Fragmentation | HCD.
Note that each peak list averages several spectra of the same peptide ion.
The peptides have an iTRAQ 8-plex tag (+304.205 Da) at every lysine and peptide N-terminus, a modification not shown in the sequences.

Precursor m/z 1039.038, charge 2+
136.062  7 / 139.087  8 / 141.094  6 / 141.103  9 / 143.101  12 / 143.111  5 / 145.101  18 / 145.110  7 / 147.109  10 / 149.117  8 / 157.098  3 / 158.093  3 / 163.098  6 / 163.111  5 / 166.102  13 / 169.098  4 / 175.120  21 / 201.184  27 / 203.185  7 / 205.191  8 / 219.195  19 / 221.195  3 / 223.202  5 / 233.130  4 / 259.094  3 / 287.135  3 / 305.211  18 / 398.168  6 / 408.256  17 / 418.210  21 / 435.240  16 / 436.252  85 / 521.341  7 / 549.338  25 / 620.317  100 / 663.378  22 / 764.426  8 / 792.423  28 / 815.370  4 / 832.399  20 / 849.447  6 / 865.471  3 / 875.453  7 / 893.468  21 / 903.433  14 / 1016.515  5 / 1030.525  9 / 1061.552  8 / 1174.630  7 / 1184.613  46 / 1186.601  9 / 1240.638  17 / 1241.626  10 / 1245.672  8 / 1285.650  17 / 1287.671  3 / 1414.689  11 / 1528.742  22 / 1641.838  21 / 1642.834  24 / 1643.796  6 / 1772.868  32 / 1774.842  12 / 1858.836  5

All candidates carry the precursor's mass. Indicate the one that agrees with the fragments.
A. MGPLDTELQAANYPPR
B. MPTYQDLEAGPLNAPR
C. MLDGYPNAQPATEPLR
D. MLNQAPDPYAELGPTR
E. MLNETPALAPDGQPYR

E. How many b and y ions does each candidate match? 3 for A, 3 for B, 5 for C, 7 for D and 20 for E.

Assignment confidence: very high, 99%
Labelled peaks:
620.317	y5
436.252	b1
1184.613	y11
792.423	b4
549.338	b2
1642.834	b13
663.378	b3
1528.742	y14
418.210	y3-NH3
175.120	y1
893.468	b5
1641.838	y15
832.399	y7
305.211	whole tag
1285.650	y12
408.256	a1
435.240	y3
903.433	y8
1414.689	y13
141.103	int PA-CO
1030.525	precursor-NH3++
1061.552	b7
1245.672	b9
764.426	a4
521.341	a2
1174.630	b8
875.453	b5-H2O
398.168	int PDGQ
1016.515	y9
169.098	int PA
815.370	y7-NH3
865.471	a5
158.093	y1-NH3